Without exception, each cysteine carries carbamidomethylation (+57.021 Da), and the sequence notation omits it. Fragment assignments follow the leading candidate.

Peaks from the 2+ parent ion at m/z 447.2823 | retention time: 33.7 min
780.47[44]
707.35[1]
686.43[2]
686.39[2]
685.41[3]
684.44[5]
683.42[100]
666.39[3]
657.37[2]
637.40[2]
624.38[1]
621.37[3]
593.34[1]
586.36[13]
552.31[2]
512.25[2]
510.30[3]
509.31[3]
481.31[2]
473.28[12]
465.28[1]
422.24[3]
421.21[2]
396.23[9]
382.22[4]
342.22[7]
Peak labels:
| m/z | ion |
|---|---|
| 683.42 | y6 |
| 780.47 | y7 |
| 586.36 | y5 |
| 473.28 | y4 |
| 396.23 | internal PLNA |
| 342.22 | y6²⁺ |
| 382.22 | y7-NH3²⁺ |
| 666.39 | y6-NH3 |
| 509.31 | internal PLNAL |
| 422.24 | internal PPLN |
Sequences that fit: {"LPPLNALR": "99%"}
Modifications: none
Molecular formula: C41H72N12O10
Theoretical neutral mass: 892.5494 Da
Bonds covered: 4 of 7
Source protein: LysR-family transcriptional regulator (CCNA_01174, A0A0H3C7A7)
Position in protein: 10-17
Order not fixed by the main ion series: N5-R8

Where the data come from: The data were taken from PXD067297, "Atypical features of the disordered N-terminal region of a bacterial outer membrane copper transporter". Material from Caulobacter vibrioides NA1000 was analysed. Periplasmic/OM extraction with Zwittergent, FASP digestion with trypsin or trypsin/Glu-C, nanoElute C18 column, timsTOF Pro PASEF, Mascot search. Recorded for this sample: strain: NA1000; medium: PYE. Digestion: trypsin. Instrument = timsTOF Pro.